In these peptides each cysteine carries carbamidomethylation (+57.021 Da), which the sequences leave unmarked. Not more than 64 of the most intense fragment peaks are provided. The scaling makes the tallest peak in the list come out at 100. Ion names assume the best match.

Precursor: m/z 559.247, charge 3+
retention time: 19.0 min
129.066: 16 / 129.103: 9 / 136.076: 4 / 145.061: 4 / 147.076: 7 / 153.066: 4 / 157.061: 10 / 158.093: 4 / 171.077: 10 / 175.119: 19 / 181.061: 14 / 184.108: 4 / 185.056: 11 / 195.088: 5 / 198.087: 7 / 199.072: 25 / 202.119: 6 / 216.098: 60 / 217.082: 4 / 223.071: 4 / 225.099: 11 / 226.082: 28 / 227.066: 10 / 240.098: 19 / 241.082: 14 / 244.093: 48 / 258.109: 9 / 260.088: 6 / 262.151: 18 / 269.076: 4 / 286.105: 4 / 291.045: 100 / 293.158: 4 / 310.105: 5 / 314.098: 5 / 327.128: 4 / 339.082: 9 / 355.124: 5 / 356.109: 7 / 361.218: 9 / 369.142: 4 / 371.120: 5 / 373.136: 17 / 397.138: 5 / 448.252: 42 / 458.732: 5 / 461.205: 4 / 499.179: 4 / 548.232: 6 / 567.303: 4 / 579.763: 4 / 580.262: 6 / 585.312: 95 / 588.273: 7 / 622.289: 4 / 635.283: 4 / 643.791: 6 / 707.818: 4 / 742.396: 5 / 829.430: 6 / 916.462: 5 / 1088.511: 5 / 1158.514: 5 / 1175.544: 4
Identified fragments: y1 +R = 175.119, y2 +S = 262.151, y3 +V = 361.218, y4 +S = 448.252, y5 +H = 585.312, y5 2+ = 293.158, y6 +R(cit) = 742.396, y7 +S = 829.430, y8 +S = 916.462, y8 2+ = 458.732, y10 +GD = 1088.511, y11 +S = 1175.544, y11 2+ = 588.273, b2 +NE = 244.093, b3 +E = 373.136, y1-NH3 = 158.093, y5-H2O = 567.303, y11-NH3 = 1158.514, y11-NH3 2+ = 579.763, y12-NH3 2+ = 643.791, y13-H2O 2+ = 707.818, b2-H2O = 226.082, b2-NH3 = 227.066, b3-H2O = 355.124, b3-NH3 = 356.109, a2 = 216.098, internal-SG = 145.061, internal-HS = 225.099, internal-EQ-H2O = 240.098, internal-EQ = 258.109, internal-SGD = 260.088
Best match: NEEQSGDSSR(cit)HSVSR
P(correct): 90%
Modified residues: citrullination on R10; Molecular formula: C63H102N24O30; Calculated mass: 1674.7194 Da; Residues the ladder does not order: N1-E2, G6-D7

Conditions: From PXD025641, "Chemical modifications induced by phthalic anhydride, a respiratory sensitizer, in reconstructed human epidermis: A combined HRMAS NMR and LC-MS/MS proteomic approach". Sampled organism(s): Homo sapiens. Sample conditions: material: reconstructed human epidermis; treatment: phthalic anhydride (13C). Proteins were digested with trypsin. The peptides were measured on Q Exactive HF.